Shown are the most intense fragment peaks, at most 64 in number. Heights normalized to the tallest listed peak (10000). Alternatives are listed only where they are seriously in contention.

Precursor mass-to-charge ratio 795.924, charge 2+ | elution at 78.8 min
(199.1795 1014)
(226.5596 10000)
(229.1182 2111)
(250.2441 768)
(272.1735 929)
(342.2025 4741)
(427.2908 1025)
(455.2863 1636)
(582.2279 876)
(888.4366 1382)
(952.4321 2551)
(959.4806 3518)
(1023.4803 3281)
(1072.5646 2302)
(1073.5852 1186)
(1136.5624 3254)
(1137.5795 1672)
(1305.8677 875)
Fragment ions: 952.4321 = y8, 1023.4803 = y9 +A, 1136.5624 = y10 +I, 229.1182 = b2 +ID, 342.2025 = b3 +L, 455.2863 = b4 +I, 888.4366 = y8-CH4SO, 959.4806 = y9-CH4SO, 1072.5646 = y10-CH4SO, 427.2908 = a4
Candidate sequences: {"IDLIIAGM[Oxidation]TITEER": "probable, 90%"}
Elemental formula: C68H119N17O24S | Calculated monoisotopic mass: 1589.8335 Da | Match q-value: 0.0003 | Taxon: Fervidobacterium pennivorans | Order not shown by the fragments: I1-D2, G7-R14

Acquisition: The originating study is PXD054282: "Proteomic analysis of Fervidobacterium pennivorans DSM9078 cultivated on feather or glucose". Species sampled: Fervidobacterium pennivorans DSM 9078. Conditions of this sample: strain: DSM 9078; genome: CP003260. Protein cleavage by trypsin. Mass spectrometer: Orbitrap Exploris 480.